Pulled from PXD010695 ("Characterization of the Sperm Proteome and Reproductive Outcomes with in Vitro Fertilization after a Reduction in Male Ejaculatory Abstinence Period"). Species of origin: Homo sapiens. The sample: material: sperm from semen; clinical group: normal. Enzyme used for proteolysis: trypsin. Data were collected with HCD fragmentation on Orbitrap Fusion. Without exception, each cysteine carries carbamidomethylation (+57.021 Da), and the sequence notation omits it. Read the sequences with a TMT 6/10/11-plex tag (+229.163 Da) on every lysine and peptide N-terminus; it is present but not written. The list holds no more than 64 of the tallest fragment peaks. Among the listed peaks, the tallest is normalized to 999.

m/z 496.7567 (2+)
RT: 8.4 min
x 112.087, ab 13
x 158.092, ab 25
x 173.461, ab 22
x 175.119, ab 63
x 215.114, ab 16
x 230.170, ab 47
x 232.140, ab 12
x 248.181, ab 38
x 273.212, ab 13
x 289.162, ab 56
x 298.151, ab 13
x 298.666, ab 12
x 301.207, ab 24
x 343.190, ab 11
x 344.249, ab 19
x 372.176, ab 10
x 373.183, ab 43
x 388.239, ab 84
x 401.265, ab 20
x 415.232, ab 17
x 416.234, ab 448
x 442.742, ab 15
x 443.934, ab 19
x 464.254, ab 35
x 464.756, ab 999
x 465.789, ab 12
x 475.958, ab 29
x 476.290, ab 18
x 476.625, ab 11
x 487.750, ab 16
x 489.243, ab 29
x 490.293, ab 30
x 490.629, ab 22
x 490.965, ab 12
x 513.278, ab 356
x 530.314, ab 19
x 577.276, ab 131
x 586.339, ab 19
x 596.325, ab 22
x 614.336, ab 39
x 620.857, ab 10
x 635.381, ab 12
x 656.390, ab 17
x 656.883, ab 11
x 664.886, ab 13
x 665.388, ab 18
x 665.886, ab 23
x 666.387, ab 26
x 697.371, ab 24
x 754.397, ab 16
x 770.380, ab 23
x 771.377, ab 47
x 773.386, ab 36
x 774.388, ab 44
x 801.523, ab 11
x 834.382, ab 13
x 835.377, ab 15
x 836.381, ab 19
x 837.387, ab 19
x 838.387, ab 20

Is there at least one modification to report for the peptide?
Affirmative: oxidation on M5.

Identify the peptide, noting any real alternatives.
ADPTM[Oxidation]GR
Estimated confidence: 0.99

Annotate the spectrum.
112.087 (immonium R-NH3), 158.092 (y1-NH3), 175.119 (y1), 215.114 (y2-NH3), 230.170 (cleaved tag), 232.140 (y2), 273.212 (a1), 301.207 (b1), 388.239 (a2), 416.234 (b2), 464.756 (p-CH4SO^2), 487.750 (p-H2O^2), 513.278 (y5-CH4SO), 577.276 (y5), 586.339 (a4), 596.325 (b4-H2O), 614.336 (b4), 697.371 (b5-CH4SO), 754.397 (b6-CH4SO)